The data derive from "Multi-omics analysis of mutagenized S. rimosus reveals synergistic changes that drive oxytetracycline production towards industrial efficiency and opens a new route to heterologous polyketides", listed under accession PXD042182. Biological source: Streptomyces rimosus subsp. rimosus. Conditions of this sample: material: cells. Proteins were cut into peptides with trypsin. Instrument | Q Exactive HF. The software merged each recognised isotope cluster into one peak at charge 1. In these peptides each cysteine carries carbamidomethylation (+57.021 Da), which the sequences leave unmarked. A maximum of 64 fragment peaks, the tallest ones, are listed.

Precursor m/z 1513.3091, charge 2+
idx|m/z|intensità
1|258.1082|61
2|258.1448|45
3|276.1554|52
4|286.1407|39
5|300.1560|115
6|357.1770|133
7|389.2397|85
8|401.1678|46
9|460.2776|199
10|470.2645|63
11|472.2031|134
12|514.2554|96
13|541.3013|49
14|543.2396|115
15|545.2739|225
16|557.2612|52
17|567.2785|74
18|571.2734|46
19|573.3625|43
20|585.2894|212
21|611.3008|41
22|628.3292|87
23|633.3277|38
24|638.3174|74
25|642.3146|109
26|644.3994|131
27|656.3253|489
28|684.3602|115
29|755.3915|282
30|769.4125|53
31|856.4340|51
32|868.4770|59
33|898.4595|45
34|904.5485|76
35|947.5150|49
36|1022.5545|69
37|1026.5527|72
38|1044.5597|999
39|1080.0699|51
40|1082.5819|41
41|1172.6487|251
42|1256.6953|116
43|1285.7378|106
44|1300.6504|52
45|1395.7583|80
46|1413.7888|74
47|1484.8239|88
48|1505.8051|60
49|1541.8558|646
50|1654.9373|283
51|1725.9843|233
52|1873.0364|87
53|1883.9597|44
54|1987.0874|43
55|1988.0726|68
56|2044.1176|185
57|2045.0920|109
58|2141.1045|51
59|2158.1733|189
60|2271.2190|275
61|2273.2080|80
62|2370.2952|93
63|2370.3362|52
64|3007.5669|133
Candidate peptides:
  LADVDAAVINGNFAIGAQLKPSTDALALEK 99%
Mods: none
Theoretical neutral mass: 3024.6132 Da
Error: -3.1 ppm
Cleavages seen: 23 of 29
Protein's organism: Streptomyces rimosus
Residues whose order the peaks leave open: L1-D3, V4-D5, S22-D24, E29-K30
Labelled peaks: 276.1554 y2; 389.2397 y3; 460.2776 y4; 573.3625 y5; 644.3994 y6; 947.5150 y9; 1044.5597 y10; 1172.6487 y11; 1285.7378 y12; 1413.7888 y13; 1484.8239 y14; 1541.8558 y15; 1654.9373 y16; 1725.9843 y17; 1873.0364 y18; 1987.0874 y19; 2044.1176 y20; 1022.5545 y20++; 2158.1733 y21; 2271.2190 y22; 2370.2952 y23; 1256.6953 y25++; 300.1560 b3; 514.2554 b5; 585.2894 b6; 656.3253 b7; 755.3915 b8; 868.4770 b9; 1300.6504 b13; 258.1448 y2-H2O; 1026.5527 y10-H2O; 2141.1045 y21-NH3; 567.2785 b6-H2O; 638.3174 b7-H2O; 628.3292 a7; 258.1082 int(DAA); 286.1407 int(ADV); 357.1770 int(VDAA); 401.1678 int(ADVD); 472.2031 int(PSTDA)